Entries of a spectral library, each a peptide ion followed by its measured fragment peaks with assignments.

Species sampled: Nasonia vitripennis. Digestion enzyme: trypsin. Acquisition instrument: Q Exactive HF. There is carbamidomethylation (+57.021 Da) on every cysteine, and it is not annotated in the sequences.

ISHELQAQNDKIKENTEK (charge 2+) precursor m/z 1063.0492
216.148, 77
338.181, 249 b3
377.203, 52 y3
467.225, 600 b4
491.245, 232 y4
580.308, 373 b5
602.276, 172 y5-H2O
620.292, 250 y5
708.368, 387 b6
748.387, 402 y6
779.403, 289 b7
844.460, 98
861.464, 236 y7
894.453, 68 y15++
907.454, 210 b8
920.520, 418
925.458, 70 b16++
926.464, 96
954.476, 89 y16-NH3++
962.991, 233 y16++
972.482, 252
981.478, 82 b17-NH3++
989.552, 343 y8
989.996, 245 b17++
990.497, 355 b17++ isotope
998.530, 95
999.009, 68
999.512, 198
1006.490, 72 y17++
1023.516, 78
1039.530, 69
1045.536, 260
1046.519, 78
1054.044, 540 parent-H2O++
1054.537, 913 parent-NH3++
1088.578, 260
1104.588, 86 y9
1136.535, 266 b10
1139.556, 313
1144.635, 999
1206.555, 72
1218.632, 182 y10
1264.630, 90 b11
1329.667, 98 y11-NH3
1341.688, 106
1346.695, 160 y11
1377.693, 100 b12
1378.728, 106
1417.726, 383 y12
1505.787, 78 b13
1528.769, 181 y13-NH3
1529.725, 80
1545.790, 241 y13
1546.769, 170
1658.879, 233 y14
1788.896, 76
Estimated confidence: 99%

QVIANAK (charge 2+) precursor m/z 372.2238
56.050, 18
70.066, 248
72.081, 198 V immonium
73.047, 34
74.061, 183
84.045, 91 Q-NH3 immonium
84.081, 348 K-NH3 immonium
86.097, 999 L/I immonium
91.058, 58
101.071, 51 a1
101.107, 18 K immonium
110.072, 171
111.045, 17
129.055, 59
129.102, 493 y1-H2O
129.113, 20
130.086, 202 y1-NH3
136.076, 78
147.113, 313 y1
155.118, 20
173.128, 58
175.120, 60
182.128, 107
183.113, 256
183.149, 45
186.088, 29 AN internal
186.123, 49
200.139, 105 a2
201.124, 33 y2-NH3
204.135, 29
210.124, 80 b2-H2O
218.150, 70 y2
223.107, 158
228.135, 30 b2
229.137, 88
233.128, 32
244.166, 40
246.181, 50
258.660, 66 y5++
275.126, 44
285.009, 19
286.009, 48
299.169, 18 IAN internal
314.697, 52
315.166, 33 y3-NH3
316.643, 34
317.674, 17
332.193, 80 y3
338.838, 18
355.070, 57
356.069, 67
363.219, 307 parent-H2O++
363.651, 32
375.188, 36
377.648, 18
377.695, 59
385.237, 45
403.230, 281 y4
459.228, 31
500.233, 64
508.285, 45 b5-H2O
516.314, 207 y5
559.319, 40
617.324, 19
Estimated confidence: 99%

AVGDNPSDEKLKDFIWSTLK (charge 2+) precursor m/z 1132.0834
159.091, 154 W immonium
171.113, 222 b2
175.118, 110
260.196, 232 y2
287.098, 174 GDN internal
343.161, 134 b4
358.132, 142
361.244, 385 y3
412.183, 189
440.174, 189 b5-NH3
448.277, 791 y4
457.203, 388 b5
557.256, 167 PSDEK internal
634.355, 946 y5
747.443, 204 y6
756.312, 354 b8
885.352, 185 b9
894.509, 580 y7
894.971, 144 y15-H2O++
903.984, 999 y15++
909.452, 110
951.986, 156
952.492, 324 y16-NH3++
961.007, 987 y16++
991.521, 112 y8-H2O
993.489, 134 b18-H2O++
1002.492, 178 b18++
1009.534, 493 y8
1013.454, 187 b10
1018.523, 158 y17++
1038.532, 119
1039.017, 116
1047.030, 577 y18++
1050.028, 106 b19-H2O++
1050.528, 170 b19-NH3++
1059.031, 203 b19++
1060.545, 119
1068.532, 115
1096.560, 146 y19++
1099.636, 181
1101.542, 121
1108.530, 136 b11-H2O
1110.552, 160
1114.075, 131
1114.566, 278
1123.086, 621 parent-H2O++
1123.577, 956 parent-NH3++
1126.538, 366 b11
1137.632, 427 y9
1173.611, 119
1250.717, 447 y10
1254.629, 192 b12
1369.662, 317 b13
1378.815, 302 y11
1482.645, 131
1507.854, 497 y12
1516.738, 128 b14
1610.702, 149
1622.866, 129 y13
1629.813, 392 b15
1709.904, 141 y14
1806.974, 425 y15
1808.934, 203
1815.903, 220 b16
Estimated confidence: 99%